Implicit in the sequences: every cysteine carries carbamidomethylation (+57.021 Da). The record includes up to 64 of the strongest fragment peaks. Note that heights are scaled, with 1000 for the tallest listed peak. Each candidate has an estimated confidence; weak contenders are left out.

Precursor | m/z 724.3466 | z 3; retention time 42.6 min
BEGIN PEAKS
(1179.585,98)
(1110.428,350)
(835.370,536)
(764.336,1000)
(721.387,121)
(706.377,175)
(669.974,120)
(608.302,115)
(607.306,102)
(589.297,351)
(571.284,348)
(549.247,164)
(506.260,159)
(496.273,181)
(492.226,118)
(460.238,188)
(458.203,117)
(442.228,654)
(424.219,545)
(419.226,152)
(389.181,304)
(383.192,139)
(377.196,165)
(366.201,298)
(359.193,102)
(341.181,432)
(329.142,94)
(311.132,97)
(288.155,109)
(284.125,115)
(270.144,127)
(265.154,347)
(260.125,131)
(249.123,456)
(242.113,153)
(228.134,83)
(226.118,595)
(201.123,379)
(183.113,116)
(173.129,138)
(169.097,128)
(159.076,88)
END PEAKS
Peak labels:
m/z 377.196: y3
m/z 492.226: y4
m/z 549.247: y5
m/z 764.336: y8
m/z 835.370: y9
m/z 1110.428: y11
m/z 228.134: b2
m/z 284.125: internal PGE
m/z 383.192: internal PGEV
m/z 496.273: internal PGEVI
m/z 608.302: internal PQPGEV
Possible sequences:
#1 LNPQPGEVIIDCAGGTGDMAR, probability 90%
Mods: only the fixed ones; Calculated mass: 2170.0147 Da; Precursor mass error: +1.5 ppm; Matched intensity: 29%; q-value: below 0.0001; From protein: Ubiquinone/menaquinone biosynthesis C-methyltransferase UbiE (ubiE, B8GVY5); Location: 56-76; Species: Caulobacter vibrioides; Observed mass: 2170.018 Da

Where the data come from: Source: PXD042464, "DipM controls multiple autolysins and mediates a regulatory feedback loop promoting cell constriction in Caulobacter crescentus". Biological source: Caulobacter vibrioides. The sample: strain: NA1000 derivative; material: cells; extract: anti-FLAG co-immunoprecipitation after formaldehyde crosslinking. Proteolysis was carried out with trypsin. Mass spectrometer: Q Exactive Plus. Fragmentation method: HCD.